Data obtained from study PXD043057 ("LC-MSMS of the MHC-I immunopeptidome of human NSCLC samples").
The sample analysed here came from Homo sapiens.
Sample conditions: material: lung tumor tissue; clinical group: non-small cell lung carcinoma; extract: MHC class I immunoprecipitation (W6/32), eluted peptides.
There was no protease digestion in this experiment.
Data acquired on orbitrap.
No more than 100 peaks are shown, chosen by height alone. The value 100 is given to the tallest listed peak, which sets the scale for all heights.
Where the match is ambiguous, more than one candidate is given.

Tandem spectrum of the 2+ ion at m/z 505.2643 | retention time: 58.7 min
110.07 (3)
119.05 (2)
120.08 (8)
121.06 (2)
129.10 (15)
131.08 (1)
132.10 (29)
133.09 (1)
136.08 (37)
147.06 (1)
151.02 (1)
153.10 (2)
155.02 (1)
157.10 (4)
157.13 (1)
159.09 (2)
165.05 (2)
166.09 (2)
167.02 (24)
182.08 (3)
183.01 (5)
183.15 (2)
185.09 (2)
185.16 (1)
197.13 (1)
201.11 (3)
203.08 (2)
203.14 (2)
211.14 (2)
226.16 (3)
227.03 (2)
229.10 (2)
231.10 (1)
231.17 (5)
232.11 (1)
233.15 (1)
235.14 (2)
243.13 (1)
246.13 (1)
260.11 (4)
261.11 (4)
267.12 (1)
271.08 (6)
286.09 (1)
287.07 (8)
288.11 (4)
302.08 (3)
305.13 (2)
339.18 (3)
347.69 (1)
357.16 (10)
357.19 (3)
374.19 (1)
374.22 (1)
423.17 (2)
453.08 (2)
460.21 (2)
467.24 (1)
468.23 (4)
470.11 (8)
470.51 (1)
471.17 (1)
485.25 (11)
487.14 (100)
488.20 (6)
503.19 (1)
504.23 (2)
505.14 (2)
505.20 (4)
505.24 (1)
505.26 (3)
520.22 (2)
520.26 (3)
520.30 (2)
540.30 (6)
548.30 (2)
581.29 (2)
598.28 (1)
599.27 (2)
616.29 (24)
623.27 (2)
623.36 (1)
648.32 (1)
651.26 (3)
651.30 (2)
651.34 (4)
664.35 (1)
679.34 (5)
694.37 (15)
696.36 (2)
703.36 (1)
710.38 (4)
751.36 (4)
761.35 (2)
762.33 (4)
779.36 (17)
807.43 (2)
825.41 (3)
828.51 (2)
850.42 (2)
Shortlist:
#1 KPMQMYVL (99%)
Calculated mass: 1008.5136 Da
Mass error: +0.4 ppm
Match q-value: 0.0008
From protein: F-box only protein 42 (FBXO42, Q6P3S6)
Residues: 642-649
Taxon: Homo sapiens
Measured neutral mass: 1008.514 Da
Residues the ladder does not order: K1-P2
Assignments:
* 132.10 = y1
* 231.17 = y2
* 226.16 = b2
* 357.19 = b3
* 485.25 = b4
* 243.13 = b4^2+
* 616.29 = b5
* 779.36 = b6
* 339.18 = b3-H2O
* 467.24 = b4-H2O
* 468.23 = b4-NH3
* 598.28 = b5-H2O
* 599.27 = b5-NH3
* 761.35 = b6-H2O
* 762.33 = b6-NH3
* 751.36 = a6
* 505.26 = p^2+
* 357.16 = internal-PMQ
* 423.17 = internal-QMY
* 488.20 = internal-PMQM
* 651.26 = internal-PMQMY
* 136.08 = imm. Y